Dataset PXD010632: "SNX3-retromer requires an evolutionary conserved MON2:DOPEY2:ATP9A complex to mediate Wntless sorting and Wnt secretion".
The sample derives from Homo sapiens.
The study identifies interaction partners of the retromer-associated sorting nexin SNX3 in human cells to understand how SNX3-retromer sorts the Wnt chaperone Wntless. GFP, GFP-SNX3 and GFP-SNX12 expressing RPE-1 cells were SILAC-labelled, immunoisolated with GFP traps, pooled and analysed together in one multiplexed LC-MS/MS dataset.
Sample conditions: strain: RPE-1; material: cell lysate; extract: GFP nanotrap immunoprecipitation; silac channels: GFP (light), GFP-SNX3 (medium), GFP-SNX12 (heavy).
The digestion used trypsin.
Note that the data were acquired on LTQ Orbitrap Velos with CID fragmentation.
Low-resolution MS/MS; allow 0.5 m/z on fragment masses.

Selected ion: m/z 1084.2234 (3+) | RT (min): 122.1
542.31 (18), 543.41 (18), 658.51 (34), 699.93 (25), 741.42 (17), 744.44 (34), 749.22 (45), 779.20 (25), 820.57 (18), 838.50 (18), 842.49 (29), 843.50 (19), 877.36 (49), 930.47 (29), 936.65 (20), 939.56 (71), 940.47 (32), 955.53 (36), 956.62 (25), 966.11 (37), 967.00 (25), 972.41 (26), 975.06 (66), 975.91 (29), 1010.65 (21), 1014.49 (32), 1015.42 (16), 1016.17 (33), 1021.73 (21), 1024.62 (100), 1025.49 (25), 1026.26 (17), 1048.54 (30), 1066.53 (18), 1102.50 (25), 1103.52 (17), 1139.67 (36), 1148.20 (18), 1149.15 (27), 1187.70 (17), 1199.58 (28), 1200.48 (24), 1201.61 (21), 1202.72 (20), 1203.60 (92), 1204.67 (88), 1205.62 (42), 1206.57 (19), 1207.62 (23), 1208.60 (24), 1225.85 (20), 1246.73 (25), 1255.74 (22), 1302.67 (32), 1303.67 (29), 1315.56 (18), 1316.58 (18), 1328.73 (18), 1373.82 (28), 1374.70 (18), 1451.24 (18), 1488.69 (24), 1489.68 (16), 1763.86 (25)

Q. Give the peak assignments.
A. [(741.42, "y6"), (842.49, "y7"), (955.53, "y8"), (1102.50, "y9"), (1203.60, "y10"), (1302.67, "y11"), (1373.82, "y12"), (1488.69, "y13"), (1763.86, "y16"), (1187.70, "y22^2"), (749.22, "b6"), (877.36, "b7"), (1014.49, "b8"), (1315.56, "b11"), (658.51, "b11^2"), (744.44, "b13^2"), (838.50, "b15^2"), (939.56, "b17^2"), (975.06, "b18^2"), (1024.62, "b19^2"), (1255.74, "b23^2"), (930.47, "b17-H2O^2"), (966.11, "b18-H2O^2"), (1139.67, "b21-H2O^2"), (1246.73, "b23-H2O^2"), (843.50, "y7 M+1"), (956.62, "y8 M+1"), (1015.42, "b8 M+1"), (1103.52, "y9 M+1"), (1204.67, "y10 M+1"), (1303.67, "y11 M+1"), (1316.58, "b11 M+1"), (1374.70, "y12 M+1"), (1489.68, "y13 M+1")]

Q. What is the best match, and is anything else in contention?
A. SR(+6.02)QELEQHSVDTASTSDAVTFITYVQSLK(+4.03) (prob. 99%)

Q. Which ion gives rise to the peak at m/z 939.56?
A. That peak, m/z 939.56, is b17^2: the first 17 residues (SRQELEQHSVDTASTSD), charge 2+.

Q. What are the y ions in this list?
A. y6, y7, y8, y9, y10, y11, y12, y13, y16 and y22.